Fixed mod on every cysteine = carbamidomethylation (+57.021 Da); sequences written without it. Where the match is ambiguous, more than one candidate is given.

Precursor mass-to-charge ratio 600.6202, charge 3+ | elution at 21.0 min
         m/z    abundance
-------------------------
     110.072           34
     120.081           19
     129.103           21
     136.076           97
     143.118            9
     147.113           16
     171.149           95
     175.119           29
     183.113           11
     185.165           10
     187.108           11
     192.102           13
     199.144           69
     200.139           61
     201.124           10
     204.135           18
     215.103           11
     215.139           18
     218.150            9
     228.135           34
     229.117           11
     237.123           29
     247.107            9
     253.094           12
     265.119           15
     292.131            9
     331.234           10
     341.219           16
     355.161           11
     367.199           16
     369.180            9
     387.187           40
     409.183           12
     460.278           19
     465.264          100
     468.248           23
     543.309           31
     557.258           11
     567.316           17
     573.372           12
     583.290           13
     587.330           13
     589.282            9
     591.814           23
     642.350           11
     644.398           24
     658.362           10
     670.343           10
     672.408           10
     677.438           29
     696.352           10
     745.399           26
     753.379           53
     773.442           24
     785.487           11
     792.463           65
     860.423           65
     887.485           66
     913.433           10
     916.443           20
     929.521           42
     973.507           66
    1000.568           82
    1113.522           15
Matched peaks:
| m/z | ion |
|---|---|
| 147.113 | y1 |
| 204.135 | y2 |
| 367.199 | y3 |
| 468.248 | y4 |
| 567.316 | y5 |
| 696.352 | y6 |
| 753.379 | y7 |
| 916.443 | y8 |
| 265.119 | b2 |
| 129.103 | y1-H2O |
| 187.108 | y2-NH3 |
| 1113.522 | y11-H2O |
| 247.107 | b2-H2O |
| 237.123 | a2 |
| 228.135 | GIG internal |
| 292.131 | YAG internal |
| 387.187 | GEVT internal |
| 136.076 | Imm-Y |
Best candidate: YTYAGIGGTYGEVTYGK 99%
Mods: none | Formula: C83H118N18O27 | Precursor mass error: -1.4 ppm | Matched intensity: 27% | Protein's organism: Vibrio cholerae
Likely also present: VVINEAIELAK (2+), giving b2 199.144, y2 218.150, y3 331.234, y4 460.278, y6 644.398, y7 773.442, y8 887.485, y9 1000.568

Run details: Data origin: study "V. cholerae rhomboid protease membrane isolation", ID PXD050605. Sample species: Vibrio cholerae O1 biovar El Tor str. N16961. The sample: strain: N16961; material: membrane fraction; fraction: gel band 10. Digested with trypsin. For these measurements the instrument was Orbitrap Fusion Lumos.